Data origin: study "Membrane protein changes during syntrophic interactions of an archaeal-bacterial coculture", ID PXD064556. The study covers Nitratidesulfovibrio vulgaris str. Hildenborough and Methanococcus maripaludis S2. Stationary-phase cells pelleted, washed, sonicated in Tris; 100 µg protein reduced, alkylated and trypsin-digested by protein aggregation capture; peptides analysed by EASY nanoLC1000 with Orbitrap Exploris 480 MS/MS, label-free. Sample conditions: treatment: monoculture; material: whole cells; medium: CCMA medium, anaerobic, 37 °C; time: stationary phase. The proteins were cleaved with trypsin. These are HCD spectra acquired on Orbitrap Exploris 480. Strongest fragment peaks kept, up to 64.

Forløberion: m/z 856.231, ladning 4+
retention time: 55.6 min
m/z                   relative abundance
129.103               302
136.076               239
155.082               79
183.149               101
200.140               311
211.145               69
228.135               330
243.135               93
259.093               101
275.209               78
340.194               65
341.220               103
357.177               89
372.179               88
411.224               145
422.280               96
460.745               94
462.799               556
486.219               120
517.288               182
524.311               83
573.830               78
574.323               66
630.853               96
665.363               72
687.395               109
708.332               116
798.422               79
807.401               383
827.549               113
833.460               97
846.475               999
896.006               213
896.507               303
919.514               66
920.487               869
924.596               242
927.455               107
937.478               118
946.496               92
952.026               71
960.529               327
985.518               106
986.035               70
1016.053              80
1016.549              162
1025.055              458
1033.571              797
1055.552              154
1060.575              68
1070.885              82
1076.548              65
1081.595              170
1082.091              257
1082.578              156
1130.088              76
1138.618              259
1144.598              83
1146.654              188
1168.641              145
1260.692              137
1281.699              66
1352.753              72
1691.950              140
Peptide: NIVEHDVILINLEEVPIEAIIKEFNDFKK
Probability: 0.90
Modified residues: none
Formula: C158H253N37O47
Calculated mass: 3420.8545 Da
From protein: Conserved hypothetical Archael protein (MMP1533, Q6LX20)
Species: Methanococcus maripaludis
Order not shown by the fragments: N1-I2, V3-D6, P16-E18, A19-I20, F24-D26
Matched peaks:
y1-18: 129.103
internal PI-28: 183.149
a2: 200.140
internal PI: 211.145
b2: 228.135
internal LE: 243.135
internal EE: 259.093
y2: 275.209
internal LIN: 341.220
internal NLE: 357.177
internal LEE: 372.179
internal PIEA: 411.224
y3: 422.280
b8^2+: 460.745
internal NLEE: 486.219
b9^2+: 517.288
internal PIEAI: 524.311
b10^2+: 573.830
b11^2+: 630.853
b12^2+: 687.395
b6: 708.332
y6: 798.422
b7: 807.401
y14^2+: 846.475
y15^2+: 896.006
y15^2+ iso1: 896.507
b8: 920.487
y7: 927.455
y16^2+: 960.529
y17-18^2+: 1016.053
b9-17: 1016.549
y17^2+: 1025.055
b9: 1033.571
y8: 1055.552
y18^2+: 1081.595
y18^2+ iso1: 1082.091
y19^2+: 1138.618
b10: 1146.654
y9: 1168.641
b11: 1260.692
y11: 1352.753
y14: 1691.950